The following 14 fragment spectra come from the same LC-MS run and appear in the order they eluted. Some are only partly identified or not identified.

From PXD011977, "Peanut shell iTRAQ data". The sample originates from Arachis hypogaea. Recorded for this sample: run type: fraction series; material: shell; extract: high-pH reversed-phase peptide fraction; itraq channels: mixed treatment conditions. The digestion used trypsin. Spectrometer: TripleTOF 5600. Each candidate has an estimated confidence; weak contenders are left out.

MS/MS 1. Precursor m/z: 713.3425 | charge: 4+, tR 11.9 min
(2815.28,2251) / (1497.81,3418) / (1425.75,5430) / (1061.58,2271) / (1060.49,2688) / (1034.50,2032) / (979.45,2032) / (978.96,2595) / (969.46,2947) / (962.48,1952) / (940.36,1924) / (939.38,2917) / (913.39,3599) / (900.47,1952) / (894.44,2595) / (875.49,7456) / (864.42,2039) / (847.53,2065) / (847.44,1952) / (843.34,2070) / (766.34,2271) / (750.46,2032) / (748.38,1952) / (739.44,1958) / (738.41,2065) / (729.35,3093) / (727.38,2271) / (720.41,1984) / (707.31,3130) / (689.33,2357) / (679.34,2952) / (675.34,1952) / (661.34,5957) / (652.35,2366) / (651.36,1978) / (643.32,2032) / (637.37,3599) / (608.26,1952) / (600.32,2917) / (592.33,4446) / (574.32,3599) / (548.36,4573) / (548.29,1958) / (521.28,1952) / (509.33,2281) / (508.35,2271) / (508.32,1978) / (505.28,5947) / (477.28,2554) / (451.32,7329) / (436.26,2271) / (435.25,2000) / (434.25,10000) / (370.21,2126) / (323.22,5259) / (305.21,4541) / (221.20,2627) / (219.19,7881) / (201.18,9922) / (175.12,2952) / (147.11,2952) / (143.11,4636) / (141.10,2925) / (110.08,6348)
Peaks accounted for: 451.32 = y1 +K(+304.21) | 875.49 = y5 | 1497.81 = y10 | 978.96 = y14^2 | 434.25 = b1 +(+304.21)-E | 894.44 = b6 | 720.41 = y4-H2O | 661.34 = b4-H2O | 979.45 = b15-H2O^2 | 305.21 = cleaved tag
Rank 1: (+304.21)-EASSSQNDDDMLQHLHTEGK(+304.21) (probable, 90%)
Modified residues: an iTRAQ 8-plex tag on the N-terminus and an iTRAQ 8-plex tag on K20 | Theoretical neutral mass: 2849.3711 Da | Cleavages seen: 5 of 19 | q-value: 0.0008 | Measured neutral mass: 2849.341 Da

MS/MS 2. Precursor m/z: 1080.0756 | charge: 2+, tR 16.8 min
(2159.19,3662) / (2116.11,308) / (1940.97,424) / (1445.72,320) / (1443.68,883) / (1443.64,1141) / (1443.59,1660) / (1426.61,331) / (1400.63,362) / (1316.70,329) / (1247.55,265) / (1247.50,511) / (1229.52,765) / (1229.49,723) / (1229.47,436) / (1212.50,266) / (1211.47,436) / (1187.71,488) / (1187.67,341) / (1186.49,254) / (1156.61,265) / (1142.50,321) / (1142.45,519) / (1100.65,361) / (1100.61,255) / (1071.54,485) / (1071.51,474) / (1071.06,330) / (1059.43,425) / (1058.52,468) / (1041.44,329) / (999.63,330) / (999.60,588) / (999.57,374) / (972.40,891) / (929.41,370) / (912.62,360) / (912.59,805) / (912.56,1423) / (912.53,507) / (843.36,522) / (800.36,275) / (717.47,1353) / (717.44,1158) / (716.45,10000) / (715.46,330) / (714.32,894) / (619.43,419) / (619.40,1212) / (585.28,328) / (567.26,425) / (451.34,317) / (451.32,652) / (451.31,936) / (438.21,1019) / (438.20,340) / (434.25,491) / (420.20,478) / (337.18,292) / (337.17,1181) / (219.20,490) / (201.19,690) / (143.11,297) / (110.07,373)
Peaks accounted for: 451.32 = y1 +K(+304.21) | 434.25 = b1 +(+304.21)-E | 1156.61 = b8 | 1100.61 = y7-NH3
Rank 1: (+304.21)-EFAGSFVNVSHTQK(+304.21) (possible, 60%)
Measured neutral mass: 2158.137 Da

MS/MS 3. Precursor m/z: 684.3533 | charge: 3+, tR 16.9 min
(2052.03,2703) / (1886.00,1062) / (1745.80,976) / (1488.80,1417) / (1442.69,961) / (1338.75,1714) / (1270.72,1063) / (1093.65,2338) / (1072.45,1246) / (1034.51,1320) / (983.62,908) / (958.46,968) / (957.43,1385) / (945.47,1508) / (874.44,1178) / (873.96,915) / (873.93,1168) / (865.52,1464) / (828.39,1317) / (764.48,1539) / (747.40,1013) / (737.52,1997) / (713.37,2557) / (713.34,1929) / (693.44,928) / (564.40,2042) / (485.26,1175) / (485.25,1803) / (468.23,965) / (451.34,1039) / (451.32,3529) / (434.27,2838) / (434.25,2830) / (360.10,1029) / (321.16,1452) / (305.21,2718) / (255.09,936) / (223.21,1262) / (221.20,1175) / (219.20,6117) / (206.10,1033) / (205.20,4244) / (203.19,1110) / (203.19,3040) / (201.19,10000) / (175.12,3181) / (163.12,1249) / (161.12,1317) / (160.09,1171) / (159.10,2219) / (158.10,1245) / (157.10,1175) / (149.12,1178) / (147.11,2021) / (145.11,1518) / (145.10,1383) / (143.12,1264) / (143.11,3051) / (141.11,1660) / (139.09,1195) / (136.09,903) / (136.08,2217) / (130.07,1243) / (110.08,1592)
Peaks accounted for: 485.25 = y3 +FYR | 713.37 = y5 +VE | 828.39 = y6 +D | 957.43 = y7 +E | 1072.45 = y8 +D | 434.25 = b1 +(+304.21)-E | 1338.75 = b6 | 321.16 = y2-NH3 | 468.23 = y3-NH3 | 305.21 = cleaved tag
Rank 1: (+304.21)-ELK(+304.21)DEDVEFYR (probable, 90%)
Modified residues: an iTRAQ 8-plex tag on the N-terminus and an iTRAQ 8-plex tag on K3 | Theoretical neutral mass: 2050.0832 Da | Cleavages seen: 6 of 10 | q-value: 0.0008 | Measured neutral mass: 2050.038 Da

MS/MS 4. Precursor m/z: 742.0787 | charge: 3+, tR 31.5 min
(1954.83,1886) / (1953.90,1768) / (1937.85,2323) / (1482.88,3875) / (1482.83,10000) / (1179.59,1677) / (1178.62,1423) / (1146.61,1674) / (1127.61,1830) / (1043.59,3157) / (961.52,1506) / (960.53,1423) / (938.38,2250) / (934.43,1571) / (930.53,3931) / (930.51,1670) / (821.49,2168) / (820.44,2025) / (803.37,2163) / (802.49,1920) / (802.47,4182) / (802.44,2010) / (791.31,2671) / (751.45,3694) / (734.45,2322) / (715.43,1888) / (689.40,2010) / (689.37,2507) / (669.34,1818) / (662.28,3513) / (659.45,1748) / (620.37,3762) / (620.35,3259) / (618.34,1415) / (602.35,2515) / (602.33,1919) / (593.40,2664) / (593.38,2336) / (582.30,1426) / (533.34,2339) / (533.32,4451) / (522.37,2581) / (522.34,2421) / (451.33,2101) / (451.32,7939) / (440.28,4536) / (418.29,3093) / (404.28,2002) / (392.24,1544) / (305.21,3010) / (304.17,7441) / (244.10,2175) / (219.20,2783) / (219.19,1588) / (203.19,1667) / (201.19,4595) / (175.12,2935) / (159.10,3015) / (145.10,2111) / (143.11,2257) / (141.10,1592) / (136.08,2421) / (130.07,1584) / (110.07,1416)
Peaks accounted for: 451.32 = y1 +K(+304.21) | 593.40 = y3 +AA | 821.49 = y5 +DL | 618.34 = b3 +(+304.21)-QQG | 689.40 = b4 +A | 802.47 = b5 +I | 930.53 = b6 +Q | 1043.59 = b7 +I | 533.34 = a2
Rank 1: (+304.21)-QQGAIQITMQDLAAK(+304.21) (confident, 99%)
Modified residues: an iTRAQ 8-plex tag on the N-terminus and an iTRAQ 8-plex tag on K15 | Theoretical neutral mass: 2223.2507 Da | Cleavages seen: 8 of 14 | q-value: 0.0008 | Measured neutral mass: 2223.214 Da

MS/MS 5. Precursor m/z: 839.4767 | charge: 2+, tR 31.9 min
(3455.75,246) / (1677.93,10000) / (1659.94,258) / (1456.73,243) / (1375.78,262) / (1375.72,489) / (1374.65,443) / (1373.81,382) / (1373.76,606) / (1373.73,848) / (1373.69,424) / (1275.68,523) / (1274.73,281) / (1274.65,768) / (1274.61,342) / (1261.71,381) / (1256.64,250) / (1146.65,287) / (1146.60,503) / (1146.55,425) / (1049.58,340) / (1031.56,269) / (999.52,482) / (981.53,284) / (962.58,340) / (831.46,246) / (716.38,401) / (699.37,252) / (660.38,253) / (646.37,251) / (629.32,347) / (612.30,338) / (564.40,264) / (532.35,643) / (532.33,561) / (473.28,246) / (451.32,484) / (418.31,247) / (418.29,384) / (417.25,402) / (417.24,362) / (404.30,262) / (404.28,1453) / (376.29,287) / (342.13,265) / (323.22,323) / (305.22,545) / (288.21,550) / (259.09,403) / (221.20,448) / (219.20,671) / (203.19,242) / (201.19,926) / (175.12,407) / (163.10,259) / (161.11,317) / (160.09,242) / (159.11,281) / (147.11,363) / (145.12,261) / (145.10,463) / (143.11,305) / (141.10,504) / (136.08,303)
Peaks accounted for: 175.12 = y1 +R | 288.21 = y2 +I | 417.24 = y3 +E | 629.32 = y5 +PD | 999.52 = y9 | 1146.60 = y10 +F | 1274.65 = y11 +Q | 404.28 = b1 +(+304.21)-V | 532.35 = b2 +Q | 962.58 = b6 | 1261.71 = b9 +SPD | 612.30 = y5-NH3 | 981.53 = y9-H2O | 1256.64 = y11-H2O | 1373.73 = b10-NH3 | 376.29 = a1 | 1677.93 = parent
Rank 1: (+304.21)-VQFGIISPDEIR (possible, 50%); (+304.21)-VQFGILSPDEIR (possible, 50%)
I/L variants: identical fragment masses.
Measured neutral mass: 1676.939 Da

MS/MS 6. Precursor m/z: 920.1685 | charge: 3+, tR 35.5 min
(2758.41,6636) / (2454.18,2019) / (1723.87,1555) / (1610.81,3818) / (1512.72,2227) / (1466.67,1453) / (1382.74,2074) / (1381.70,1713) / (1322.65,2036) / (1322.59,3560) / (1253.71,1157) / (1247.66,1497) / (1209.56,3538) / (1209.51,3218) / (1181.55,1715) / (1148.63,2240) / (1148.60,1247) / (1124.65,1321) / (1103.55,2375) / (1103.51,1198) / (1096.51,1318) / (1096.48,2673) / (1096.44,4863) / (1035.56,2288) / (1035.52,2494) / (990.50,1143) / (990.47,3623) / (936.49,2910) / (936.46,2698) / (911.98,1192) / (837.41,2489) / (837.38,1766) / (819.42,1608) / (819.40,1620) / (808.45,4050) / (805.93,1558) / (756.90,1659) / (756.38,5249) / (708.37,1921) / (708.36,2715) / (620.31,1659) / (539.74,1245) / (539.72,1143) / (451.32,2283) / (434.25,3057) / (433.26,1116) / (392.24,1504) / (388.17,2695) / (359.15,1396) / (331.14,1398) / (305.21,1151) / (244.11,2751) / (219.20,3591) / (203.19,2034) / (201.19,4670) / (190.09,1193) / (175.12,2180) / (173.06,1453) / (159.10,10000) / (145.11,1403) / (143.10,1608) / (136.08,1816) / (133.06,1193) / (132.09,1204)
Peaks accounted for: 175.12 = y1 +R | 708.37 = y6 | 837.41 = y7 +E | 936.49 = y8 +V | 1035.56 = y9 +V | 1148.63 = y10 +L | 434.25 = b1 +(+304.21)-E | 1124.65 = b4 +K(+304.21)EE | 1253.71 = b5 +E | 1382.74 = b6 +E | 756.38 = b7^2 +E | 1610.81 = b8 +V | 805.93 = b8^2 | 819.40 = y7-H2O | 305.21 = cleaved tag
Rank 1: (+304.21)-EK(+304.21)EEEEEVLVVEGISFER (confident, 99%)
Modified residues: an iTRAQ 8-plex tag on the N-terminus and an iTRAQ 8-plex tag on K2 | Theoretical neutral mass: 2757.4534 Da | Cleavages seen: 11 of 17 | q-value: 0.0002 | Measured neutral mass: 2757.484 Da

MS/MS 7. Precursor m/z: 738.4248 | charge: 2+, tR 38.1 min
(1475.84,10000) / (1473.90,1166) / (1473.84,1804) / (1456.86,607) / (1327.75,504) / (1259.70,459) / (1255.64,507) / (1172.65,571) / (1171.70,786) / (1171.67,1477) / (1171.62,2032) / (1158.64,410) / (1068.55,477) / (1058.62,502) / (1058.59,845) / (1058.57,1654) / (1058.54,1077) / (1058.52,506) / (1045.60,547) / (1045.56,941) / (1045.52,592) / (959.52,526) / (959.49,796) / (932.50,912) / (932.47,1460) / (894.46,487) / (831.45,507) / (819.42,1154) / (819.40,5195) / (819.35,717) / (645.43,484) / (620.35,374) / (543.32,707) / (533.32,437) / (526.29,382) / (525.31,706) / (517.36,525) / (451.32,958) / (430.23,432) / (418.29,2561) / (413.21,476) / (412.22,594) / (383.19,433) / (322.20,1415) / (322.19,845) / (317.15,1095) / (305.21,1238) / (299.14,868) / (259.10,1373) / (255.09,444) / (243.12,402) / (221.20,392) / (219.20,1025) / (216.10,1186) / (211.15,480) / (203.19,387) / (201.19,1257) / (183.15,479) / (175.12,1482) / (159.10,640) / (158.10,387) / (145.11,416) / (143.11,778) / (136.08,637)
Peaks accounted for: 175.12 = y1 +R | 831.45 = y7 | 959.52 = y8 +Q | 1058.57 = y9 +V | 418.29 = b1 +(+304.21)-L | 517.36 = b2 +V | 645.43 = b3 +Q | 1171.62 = b8-NH3 | 305.21 = cleaved tag
Rank 1: (+304.21)-LVQNVSGWLR (probable, 90%)
Modified residues: an iTRAQ 8-plex tag on the N-terminus | Theoretical neutral mass: 1474.8563 Da | Cleavages seen: 4 of 9 | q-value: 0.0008 | Measured neutral mass: 1474.835 Da

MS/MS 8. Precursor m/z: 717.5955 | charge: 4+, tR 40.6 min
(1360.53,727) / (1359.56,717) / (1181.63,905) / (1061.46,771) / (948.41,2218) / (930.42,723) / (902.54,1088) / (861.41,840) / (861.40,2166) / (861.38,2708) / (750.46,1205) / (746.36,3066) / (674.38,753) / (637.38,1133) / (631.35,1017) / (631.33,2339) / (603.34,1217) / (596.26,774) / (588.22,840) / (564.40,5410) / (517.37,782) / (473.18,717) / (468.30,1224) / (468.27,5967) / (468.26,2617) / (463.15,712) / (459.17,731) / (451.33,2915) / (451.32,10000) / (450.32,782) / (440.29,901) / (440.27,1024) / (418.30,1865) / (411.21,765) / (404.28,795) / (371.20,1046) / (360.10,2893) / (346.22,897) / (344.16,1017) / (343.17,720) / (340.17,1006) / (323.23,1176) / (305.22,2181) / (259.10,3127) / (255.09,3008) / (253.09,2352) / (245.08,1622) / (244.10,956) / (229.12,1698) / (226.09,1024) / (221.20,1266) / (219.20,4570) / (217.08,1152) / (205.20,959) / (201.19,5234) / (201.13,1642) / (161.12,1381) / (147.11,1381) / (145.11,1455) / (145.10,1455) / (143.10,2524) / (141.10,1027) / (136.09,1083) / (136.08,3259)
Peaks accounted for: 451.32 = y1 +K(+304.21) | 564.40 = y2 +I | 468.27 = b1 +(+304.21)-Y | 631.33 = b2 +Y | 746.36 = b3 +D | 861.40 = b4 +D | 948.41 = b5 +S | 930.42 = b5-H2O | 1359.56 = b9-NH3 | 603.34 = a2 | 360.10 = DED internal
Rank 1: (+304.21)-YYDDSNQADIDEDVENLIK(+304.21) (probable, 90%)
Modified residues: an iTRAQ 8-plex tag on the N-terminus and an iTRAQ 8-plex tag on K19 | Theoretical neutral mass: 2866.3970 Da | Cleavages seen: 7 of 18 | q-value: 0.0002 | Measured neutral mass: 2866.353 Da

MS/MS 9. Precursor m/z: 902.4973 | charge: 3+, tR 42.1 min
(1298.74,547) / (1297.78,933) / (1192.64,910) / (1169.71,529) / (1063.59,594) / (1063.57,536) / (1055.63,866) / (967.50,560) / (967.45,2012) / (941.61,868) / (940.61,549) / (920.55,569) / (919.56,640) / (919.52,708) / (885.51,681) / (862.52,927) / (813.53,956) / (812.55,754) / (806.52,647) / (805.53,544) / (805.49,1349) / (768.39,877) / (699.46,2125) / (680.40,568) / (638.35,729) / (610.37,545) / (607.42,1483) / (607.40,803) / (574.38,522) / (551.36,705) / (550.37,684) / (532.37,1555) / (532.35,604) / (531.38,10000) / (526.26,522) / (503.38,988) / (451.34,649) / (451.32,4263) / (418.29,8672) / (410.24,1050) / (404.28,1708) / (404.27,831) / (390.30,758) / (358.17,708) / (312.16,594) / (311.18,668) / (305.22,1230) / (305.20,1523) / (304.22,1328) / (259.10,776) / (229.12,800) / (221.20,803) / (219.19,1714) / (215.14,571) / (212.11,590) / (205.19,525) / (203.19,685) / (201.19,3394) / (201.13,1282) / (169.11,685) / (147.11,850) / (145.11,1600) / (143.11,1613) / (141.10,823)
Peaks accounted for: 607.42 = y2 +K(+304.21)R | 885.51 = y4 +YD | 404.28 = b1 +(+304.21)-V | 680.40 = b3 +FE
Rank 1: (+304.21)-VFEDGDLQTLGLLDYDK(+304.21)R (probable, 90%)
Modified residues: an iTRAQ 8-plex tag on the N-terminus and an iTRAQ 8-plex tag on K17 | Theoretical neutral mass: 2704.4533 Da | Cleavages seen: 4 of 17 | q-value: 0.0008 | Measured neutral mass: 2704.470 Da

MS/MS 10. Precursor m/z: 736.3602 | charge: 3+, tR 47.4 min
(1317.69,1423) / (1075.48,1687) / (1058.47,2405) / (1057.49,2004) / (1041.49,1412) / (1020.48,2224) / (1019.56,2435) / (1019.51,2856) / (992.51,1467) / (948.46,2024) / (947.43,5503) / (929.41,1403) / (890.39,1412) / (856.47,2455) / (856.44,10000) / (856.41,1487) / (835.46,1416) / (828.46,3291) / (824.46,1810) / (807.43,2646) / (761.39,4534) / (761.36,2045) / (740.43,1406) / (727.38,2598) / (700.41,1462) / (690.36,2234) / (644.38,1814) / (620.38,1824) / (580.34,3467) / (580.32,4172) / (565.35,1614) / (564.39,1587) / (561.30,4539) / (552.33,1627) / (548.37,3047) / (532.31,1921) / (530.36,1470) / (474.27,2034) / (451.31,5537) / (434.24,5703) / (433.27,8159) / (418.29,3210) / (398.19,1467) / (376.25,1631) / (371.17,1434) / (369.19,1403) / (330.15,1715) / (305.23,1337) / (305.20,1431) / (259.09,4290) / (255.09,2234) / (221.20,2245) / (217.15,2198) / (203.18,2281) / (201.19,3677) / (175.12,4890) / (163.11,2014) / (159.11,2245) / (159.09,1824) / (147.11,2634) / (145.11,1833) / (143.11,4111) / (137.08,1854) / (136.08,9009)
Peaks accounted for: 474.27 = y4 | 561.30 = y5 +S | 761.39 = y7 +AE | 947.43 = y9 +GE | 1075.48 = y10 +Q | 433.27 = b1 +(+304.21)-Q | 580.34 = b2 +F | 856.44 = b4 +FE | 1019.51 = b5 +Y | 1317.69 = b8 +LQG | 1057.49 = y10-H2O | 1058.47 = y10-NH3
Rank 1: (+304.21)-QFFEYLQGEAESGLER (confident, 99%)
Modified residues: an iTRAQ 8-plex tag on the N-terminus | Theoretical neutral mass: 2206.0849 Da | Cleavages seen: 10 of 15 | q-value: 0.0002 | Measured neutral mass: 2206.059 Da

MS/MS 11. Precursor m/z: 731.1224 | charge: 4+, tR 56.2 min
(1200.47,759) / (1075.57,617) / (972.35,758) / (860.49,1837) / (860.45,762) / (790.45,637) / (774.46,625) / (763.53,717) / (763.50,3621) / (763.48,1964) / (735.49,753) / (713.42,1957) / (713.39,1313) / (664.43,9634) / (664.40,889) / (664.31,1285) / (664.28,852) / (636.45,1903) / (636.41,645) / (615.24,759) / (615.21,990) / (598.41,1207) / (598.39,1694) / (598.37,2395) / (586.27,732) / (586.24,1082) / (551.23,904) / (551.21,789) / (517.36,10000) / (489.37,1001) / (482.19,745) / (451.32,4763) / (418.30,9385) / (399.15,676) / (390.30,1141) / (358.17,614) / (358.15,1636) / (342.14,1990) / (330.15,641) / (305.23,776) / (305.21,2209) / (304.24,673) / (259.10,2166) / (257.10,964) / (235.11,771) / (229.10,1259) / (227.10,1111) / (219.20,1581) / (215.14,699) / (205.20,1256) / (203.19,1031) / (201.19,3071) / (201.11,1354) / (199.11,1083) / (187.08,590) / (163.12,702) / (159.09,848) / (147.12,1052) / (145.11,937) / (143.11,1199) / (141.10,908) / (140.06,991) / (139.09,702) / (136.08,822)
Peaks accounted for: 451.32 = y1 +K(+304.21) | 598.39 = y2 +F | 713.42 = y3 +D | 860.49 = y4 +F | 418.30 = b1 +(+304.21)-L | 517.36 = b2 +V | 664.43 = b3 +F | 763.50 = b4 +V | 390.30 = a1 | 489.37 = a2 | 636.45 = a3 | 227.10 = PE internal | 399.15 = PEDG internal | 305.21 = cleaved tag
Rank 1: (+304.21)-LVFVPEDGESPMELDVFDFK(+304.21) (probable, 90%)
Modified residues: an iTRAQ 8-plex tag on the N-terminus and an iTRAQ 8-plex tag on K20 | Theoretical neutral mass: 2920.5030 Da | Cleavages seen: 8 of 19 | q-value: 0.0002 | Measured neutral mass: 2920.460 Da

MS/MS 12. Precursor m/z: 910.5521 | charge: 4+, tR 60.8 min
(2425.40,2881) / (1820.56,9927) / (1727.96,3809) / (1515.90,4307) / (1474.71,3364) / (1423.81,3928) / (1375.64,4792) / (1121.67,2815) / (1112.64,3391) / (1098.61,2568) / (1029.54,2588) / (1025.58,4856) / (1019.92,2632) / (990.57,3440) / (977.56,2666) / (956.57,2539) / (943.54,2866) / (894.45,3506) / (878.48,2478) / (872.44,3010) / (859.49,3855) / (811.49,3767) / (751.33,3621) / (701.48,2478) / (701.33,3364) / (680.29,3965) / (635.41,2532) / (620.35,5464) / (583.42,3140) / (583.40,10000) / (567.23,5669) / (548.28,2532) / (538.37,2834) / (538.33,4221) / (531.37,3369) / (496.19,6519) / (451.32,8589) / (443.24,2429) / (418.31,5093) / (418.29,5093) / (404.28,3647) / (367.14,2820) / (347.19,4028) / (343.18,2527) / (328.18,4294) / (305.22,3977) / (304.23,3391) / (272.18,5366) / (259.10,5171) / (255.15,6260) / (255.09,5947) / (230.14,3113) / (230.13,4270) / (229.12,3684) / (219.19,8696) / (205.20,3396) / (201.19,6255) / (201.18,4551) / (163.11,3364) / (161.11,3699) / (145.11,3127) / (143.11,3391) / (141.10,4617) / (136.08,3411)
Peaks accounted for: 583.40 = y5 | 811.49 = y7 +ID | 1025.58 = y9 +DV | 956.57 = y14^2 | 418.29 = b1 +(+304.21)-L | 531.37 = b2 +I | 701.48 = b4 +GL | 1515.90 = b11 | 1727.96 = b13 +PD | 977.56 = b15^2 +LL | 943.54 = b20^3 | 255.15 = y2-NH3
Rank 1: (+304.21)-LIGLVTSREEIPDLLK(+304.21)LDDVIDLVVPR (probable, 90%)
Modified residues: an iTRAQ 8-plex tag on the N-terminus and an iTRAQ 8-plex tag on K16 | Theoretical neutral mass: 3638.1484 Da | Cleavages seen: 9 of 26 | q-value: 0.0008 | Measured neutral mass: 3638.179 Da

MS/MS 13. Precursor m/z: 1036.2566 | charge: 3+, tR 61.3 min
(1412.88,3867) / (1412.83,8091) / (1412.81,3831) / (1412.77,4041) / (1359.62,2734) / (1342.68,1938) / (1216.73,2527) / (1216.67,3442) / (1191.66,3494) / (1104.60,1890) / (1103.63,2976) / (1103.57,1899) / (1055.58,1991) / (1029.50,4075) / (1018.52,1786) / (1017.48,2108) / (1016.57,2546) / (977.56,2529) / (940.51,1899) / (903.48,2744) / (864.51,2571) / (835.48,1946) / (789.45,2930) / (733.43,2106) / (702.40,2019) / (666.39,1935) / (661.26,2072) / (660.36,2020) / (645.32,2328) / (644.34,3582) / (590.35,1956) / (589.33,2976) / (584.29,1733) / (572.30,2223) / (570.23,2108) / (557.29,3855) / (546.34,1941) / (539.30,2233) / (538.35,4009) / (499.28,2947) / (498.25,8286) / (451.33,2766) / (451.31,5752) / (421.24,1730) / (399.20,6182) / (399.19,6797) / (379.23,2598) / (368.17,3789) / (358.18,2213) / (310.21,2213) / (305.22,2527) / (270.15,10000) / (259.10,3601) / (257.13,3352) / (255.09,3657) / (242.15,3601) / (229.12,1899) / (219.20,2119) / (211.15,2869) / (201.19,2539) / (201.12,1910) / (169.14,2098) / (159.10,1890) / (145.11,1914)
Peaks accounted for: 1016.57 = y9 | 1103.63 = y10 +S | 1216.73 = y11 +L | 1412.83 = y13 +PV | 835.48 = y16^2 +DAA | 270.15 = b3 +(+42.01)-GAV | 399.19 = b4 +E | 498.25 = b5 +V | 645.32 = b6 +F | 1029.50 = b9 +QQQ | 733.43 = y14-H2O^2 | 242.15 = a3 | 310.21 = PLV internal
Rank 1: (+42.01)-GAVEVFQQQPLVVDAAPVLSLNSLPLGFR (probable, 90%)
Modified residues: acetylation on the N-terminus | Theoretical neutral mass: 3105.6863 Da | Cleavages seen: 10 of 28 | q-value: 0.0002 | Measured neutral mass: 3105.748 Da

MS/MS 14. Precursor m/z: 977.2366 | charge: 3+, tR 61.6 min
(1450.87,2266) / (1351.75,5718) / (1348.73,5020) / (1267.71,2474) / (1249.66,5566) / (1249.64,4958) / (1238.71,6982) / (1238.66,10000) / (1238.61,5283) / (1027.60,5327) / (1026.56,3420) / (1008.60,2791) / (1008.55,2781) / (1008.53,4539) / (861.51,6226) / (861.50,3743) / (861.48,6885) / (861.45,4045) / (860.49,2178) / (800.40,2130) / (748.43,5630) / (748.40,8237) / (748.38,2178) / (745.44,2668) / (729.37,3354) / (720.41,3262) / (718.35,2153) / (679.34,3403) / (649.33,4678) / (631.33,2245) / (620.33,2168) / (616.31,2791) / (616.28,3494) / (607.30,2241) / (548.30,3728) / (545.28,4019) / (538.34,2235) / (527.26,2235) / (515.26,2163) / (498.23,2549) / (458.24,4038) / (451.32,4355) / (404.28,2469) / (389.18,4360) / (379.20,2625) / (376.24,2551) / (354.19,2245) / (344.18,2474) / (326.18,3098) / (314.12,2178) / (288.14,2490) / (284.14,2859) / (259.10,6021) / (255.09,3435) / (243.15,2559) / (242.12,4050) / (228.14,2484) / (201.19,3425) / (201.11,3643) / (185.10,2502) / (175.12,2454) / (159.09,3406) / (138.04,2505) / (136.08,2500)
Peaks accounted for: 175.12 = y1 +R | 458.24 = y4 +PGE | 545.28 = y5 +S | 616.31 = y6 +A | 1238.66 = y12 | 1351.75 = y13 +I | 548.30 = b3 +(+304.21)-AGD | 748.43 = b5 +TV | 861.50 = b6 +I | 1008.55 = b7 +F | 1267.71 = b10 +TGT | 527.26 = y5-H2O | 1008.60 = y10-H2O | 1026.56 = y20-NH3^2 | 631.33 = b4-H2O | 1249.66 = b10-H2O | 1348.73 = b11-H2O | 326.18 = IPD internal
Rank 1: (+304.21)-AGDTVIFTGTVIVIPDLLALASPGER (probable, 90%)
Modified residues: an iTRAQ 8-plex tag on the N-terminus | Theoretical neutral mass: 2928.6479 Da | Cleavages seen: 11 of 25 | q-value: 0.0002 | Measured neutral mass: 2928.688 Da